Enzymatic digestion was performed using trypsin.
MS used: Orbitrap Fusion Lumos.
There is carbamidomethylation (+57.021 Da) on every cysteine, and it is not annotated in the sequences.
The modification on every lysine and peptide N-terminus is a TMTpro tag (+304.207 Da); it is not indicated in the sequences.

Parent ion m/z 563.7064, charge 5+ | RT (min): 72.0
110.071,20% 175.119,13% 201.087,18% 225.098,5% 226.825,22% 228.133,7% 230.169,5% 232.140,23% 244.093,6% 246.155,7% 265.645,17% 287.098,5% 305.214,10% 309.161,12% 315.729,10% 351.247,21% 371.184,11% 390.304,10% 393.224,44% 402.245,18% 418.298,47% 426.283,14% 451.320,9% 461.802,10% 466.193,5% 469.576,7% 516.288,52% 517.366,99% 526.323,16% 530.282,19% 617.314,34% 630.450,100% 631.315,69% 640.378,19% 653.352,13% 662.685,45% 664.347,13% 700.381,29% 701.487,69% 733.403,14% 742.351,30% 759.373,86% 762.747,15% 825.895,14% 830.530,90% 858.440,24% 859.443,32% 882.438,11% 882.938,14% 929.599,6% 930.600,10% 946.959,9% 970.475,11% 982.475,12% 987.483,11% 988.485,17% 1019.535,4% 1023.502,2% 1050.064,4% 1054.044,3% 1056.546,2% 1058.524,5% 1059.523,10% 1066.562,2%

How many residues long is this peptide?
18 residues in total.

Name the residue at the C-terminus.
Arginine, written R.

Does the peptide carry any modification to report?
No modifications to list.

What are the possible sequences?
NKAELDEYREELVSHFAR
Conf.: 99%

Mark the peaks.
{"110.071": "immonium H", "175.119": "y1", "246.155": "y2", "265.645": "y4^2", "305.214": "intact tag", "309.161": "y5^2", "393.224": "y3", "426.283": "b2^2", "461.802": "b3^2", "469.576": "y11^3", "526.323": "b4^2", "530.282": "y4", "617.314": "y5", "640.378": "b6^2", "662.685": "b11^3", "700.381": "b12^3", "733.403": "b13^3", "759.373": "y12-H2O^2", "825.895": "y13^2", "882.438": "y14^2", "882.938": "y14^2 isotope", "946.959": "y15^2", "982.475": "y16^2", "1050.064": "b12^2"}
Further peaks fit a co-eluting peptide: IVLAEVQDNGIGR/3 at m/z 563.33, with y2 232.140, y4 402.245, y5 516.288, b2 517.366, b3 630.450, y6 631.315, b4 701.487, b5 830.530, y8 858.440, b6 929.599, y9 987.483, y10 1058.524